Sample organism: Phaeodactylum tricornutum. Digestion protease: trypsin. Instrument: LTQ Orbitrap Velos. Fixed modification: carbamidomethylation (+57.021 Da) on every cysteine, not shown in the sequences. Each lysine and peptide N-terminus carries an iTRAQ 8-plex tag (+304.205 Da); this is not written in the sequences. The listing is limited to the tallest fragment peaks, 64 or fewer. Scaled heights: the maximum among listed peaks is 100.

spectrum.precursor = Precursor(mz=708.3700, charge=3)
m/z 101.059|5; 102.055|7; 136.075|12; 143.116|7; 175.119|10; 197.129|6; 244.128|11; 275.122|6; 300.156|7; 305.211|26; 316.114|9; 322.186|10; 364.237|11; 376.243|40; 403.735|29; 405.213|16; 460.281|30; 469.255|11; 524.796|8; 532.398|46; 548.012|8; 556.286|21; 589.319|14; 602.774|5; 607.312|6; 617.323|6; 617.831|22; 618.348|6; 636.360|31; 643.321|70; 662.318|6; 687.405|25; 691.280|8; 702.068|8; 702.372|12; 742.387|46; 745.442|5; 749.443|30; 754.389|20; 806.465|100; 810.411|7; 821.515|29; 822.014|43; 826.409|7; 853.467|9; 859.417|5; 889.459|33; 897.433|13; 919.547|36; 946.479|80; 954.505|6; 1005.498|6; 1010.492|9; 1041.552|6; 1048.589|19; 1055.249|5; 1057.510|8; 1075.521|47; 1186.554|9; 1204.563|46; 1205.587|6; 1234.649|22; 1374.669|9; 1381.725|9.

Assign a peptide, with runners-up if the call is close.
APYLGIQ[+0.9840]EGFVSSFFR
Match probability: 0.99

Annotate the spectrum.
806.465 is b5; 946.479 is y8; 643.321 is y5; 1075.521 is y9; 1204.563 is y10; 742.387 is y6; 376.243 is b1; 919.547 is b6; 889.459 is y7; 636.360 is b3; 749.443 is b4; 305.211 is whole tag; 1234.649 is b9; 556.286 is y4; 1048.589 is b7; 702.372 is prec-18^3; 136.075 is Imm-Y; 469.255 is y3; 175.119 is y1; 322.186 is y2; 1381.725 is b10; 1374.669 is y12; 316.114 is internal-Q[+0.9840]EG; 1186.554 is y10-18; 1057.510 is y9-18; 102.055 is Imm-E; 300.156 is internal-GIQ[+0.9840]; 618.348 is b3-18; 602.774 is y10^2

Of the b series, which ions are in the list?
b1, b3, b4, b5, b6, b7, b9 and b10.

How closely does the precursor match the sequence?
We calculate m/z 708.3753, so the error is -7.5 ppm.

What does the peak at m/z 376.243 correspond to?
At m/z 376.243 the ion is b1, which denotes the first residue (A), charge 1+.